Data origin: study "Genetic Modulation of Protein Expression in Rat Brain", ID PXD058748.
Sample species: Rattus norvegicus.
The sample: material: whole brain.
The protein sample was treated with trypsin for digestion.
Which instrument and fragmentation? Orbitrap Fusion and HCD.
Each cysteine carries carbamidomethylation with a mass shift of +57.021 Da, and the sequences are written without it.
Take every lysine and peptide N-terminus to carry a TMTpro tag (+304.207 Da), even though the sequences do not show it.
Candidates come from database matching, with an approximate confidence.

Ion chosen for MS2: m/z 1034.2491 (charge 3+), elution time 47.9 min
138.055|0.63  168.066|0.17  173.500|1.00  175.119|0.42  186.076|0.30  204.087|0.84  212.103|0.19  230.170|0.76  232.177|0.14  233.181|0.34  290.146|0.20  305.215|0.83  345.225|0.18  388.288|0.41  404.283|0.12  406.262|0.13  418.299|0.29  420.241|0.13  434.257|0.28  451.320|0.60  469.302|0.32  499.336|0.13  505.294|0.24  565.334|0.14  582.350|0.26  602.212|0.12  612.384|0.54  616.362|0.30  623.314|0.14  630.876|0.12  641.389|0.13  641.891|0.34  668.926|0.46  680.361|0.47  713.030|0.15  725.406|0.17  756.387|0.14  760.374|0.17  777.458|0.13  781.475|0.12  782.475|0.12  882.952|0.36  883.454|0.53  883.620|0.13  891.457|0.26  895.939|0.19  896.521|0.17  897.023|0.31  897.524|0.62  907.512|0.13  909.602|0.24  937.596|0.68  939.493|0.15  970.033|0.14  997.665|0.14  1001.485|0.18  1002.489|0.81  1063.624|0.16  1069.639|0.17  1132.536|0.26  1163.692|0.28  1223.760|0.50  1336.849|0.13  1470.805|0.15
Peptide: EAKPEPMEEDLPENKK [99%]
PTMs: only the fixed ones
Elemental formula: C112[13C]28H230N24[15N]8O42S
Calculated mass: 3099.7268 Da
Precursor error: -0.4 ppm
Cleavages seen: 10 of 15
Protein: Stress-induced-phosphoprotein 1 (Stip1, O35814)
Location: 208-223
Observed mass: 3099.725 Da
Order taken from the database: P4-E5, M7-D10, P12-E13
Peaks accounted for:
138.055|0.63[none]  168.066|0.17[none]  173.500|1.00[none]  175.119|0.42[none]  186.076|0.30[none]  204.087|0.84[none]  212.103|0.19[none]  230.170|0.76[none]  232.177|0.14[none]  233.181|0.34[none]  290.146|0.20[none]  305.215|0.83[whole tag]  345.225|0.18[none]  388.288|0.41[none]  404.283|0.12[none]  406.262|0.13[a1]  418.299|0.29[none]  420.241|0.13[none]  434.257|0.28[b1]  451.320|0.60[y1]  469.302|0.32[b3++]  499.336|0.13[y3++]  505.294|0.24[b2]  565.334|0.14[none]  582.350|0.26[b5++]  602.212|0.12[int PMEED]  612.384|0.54[y5++]  616.362|0.30[none]  623.314|0.14[none]  630.876|0.12[b6++]  641.389|0.13[none]  641.891|0.34[none]  668.926|0.46[y6++]  680.361|0.47[none]  713.030|0.15[none]  725.406|0.17[none]  756.387|0.14[none]  760.374|0.17[none]  777.458|0.13[none]  781.475|0.12[none]  782.475|0.12[none]  882.952|0.36[b10++]  883.454|0.53[b10++ isotope]  883.620|0.13[y2]  891.457|0.26[none]  895.939|0.19[none]  896.521|0.17[none]  897.023|0.31[none]  897.524|0.62[none]  907.512|0.13[none]  909.602|0.24[a3]  937.596|0.68[b3]  939.493|0.15[b11++]  970.033|0.14[none]  997.665|0.14[y3]  1001.485|0.18[none]  1002.489|0.81[none]  1063.624|0.16[none]  1069.639|0.17[none]  1132.536|0.26[none]  1163.692|0.28[b5]  1223.760|0.50[y5]  1336.849|0.13[y6]  1470.805|0.15[none]